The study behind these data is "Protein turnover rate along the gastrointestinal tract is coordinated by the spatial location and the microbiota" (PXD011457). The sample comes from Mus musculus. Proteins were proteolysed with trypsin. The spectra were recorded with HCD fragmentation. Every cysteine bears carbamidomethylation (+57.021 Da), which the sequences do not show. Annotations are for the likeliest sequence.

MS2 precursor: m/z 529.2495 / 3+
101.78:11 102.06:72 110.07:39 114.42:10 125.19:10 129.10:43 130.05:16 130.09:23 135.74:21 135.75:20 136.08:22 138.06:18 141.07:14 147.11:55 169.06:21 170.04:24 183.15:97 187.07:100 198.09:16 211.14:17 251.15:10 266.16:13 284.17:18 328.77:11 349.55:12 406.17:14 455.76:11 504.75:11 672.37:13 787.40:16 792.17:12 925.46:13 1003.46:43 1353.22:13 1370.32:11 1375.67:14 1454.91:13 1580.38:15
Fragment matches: 147.11 (y1), 284.17 (y2), 672.37 (y6), 787.40 (y7), 1003.46 (y9), 187.07 (b2), 129.10 (y1-H2O), 130.09 (y1-NH3), 266.16 (y2-H2O), 169.06 (b2-H2O), 102.06 (a1), 183.15 (int(PI-CO)), 211.14 (int(PI)), 251.15 (int(LH)), 110.07 (immonium H)
Suggested sequence: EGGEPITDDSTSLHK
P(correct): 0.90
Modified residues: none
Monoisotopic mass: 1584.7267 Da
Precursor error: -0.0 ppm
Bonds covered: 6 of 14
Protein match: FYVE and coiled-coil domain-containing protein 1 (Fyco1, Q8VDC1)
Protein positions: 30-44
Residues the ladder does not order: E1-G2, G3-I6, T7-D8, S10-L13